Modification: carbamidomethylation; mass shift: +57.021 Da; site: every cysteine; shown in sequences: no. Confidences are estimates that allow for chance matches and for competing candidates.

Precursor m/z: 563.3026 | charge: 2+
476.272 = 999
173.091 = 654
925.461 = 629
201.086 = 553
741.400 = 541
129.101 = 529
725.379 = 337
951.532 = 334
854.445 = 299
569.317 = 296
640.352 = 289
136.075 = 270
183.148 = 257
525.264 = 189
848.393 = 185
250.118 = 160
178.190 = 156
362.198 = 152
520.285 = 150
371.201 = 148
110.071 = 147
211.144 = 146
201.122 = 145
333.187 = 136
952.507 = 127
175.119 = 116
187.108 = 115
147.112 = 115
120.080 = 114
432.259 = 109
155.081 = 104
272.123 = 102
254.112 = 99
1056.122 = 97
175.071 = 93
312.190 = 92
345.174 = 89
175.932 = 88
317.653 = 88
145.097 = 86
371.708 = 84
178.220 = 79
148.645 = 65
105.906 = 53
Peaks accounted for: immonium H at 110.07; b2 at 175.07; y1 at 175.12; b3-H2O at 254.11; b3 at 272.12; internal PLT at 312.19; y3 at 333.19; y7-H2O^2 at 362.20; y7^2 at 371.20; y4 at 432.26; y9^2 at 476.27; internal PLTAH at 520.29; y5 at 569.32; y6 at 640.35; y7 at 741.40; y9 at 951.53
Peptide call: SSPLTAHVTGR, 99%
Monoisotopic mass: 1124.5938 Da
Precursor error: -2.8 ppm
Matched intensity: 40%
Backbone bonds with an ion: 8 of 10
Source protein: Retinoid isomerohydrolase (RPE65, Q16518)
Residues whose order the peaks leave open: T9-G10

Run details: The biological material was derived from Homo sapiens. The sample: material: retinal pigment epithelium, organelle-enriched fraction; clinical group: early AMD (Minnesota Grading System stage 2). Enzyme: trypsin. The data come from Orbitrap Fusion Lumos.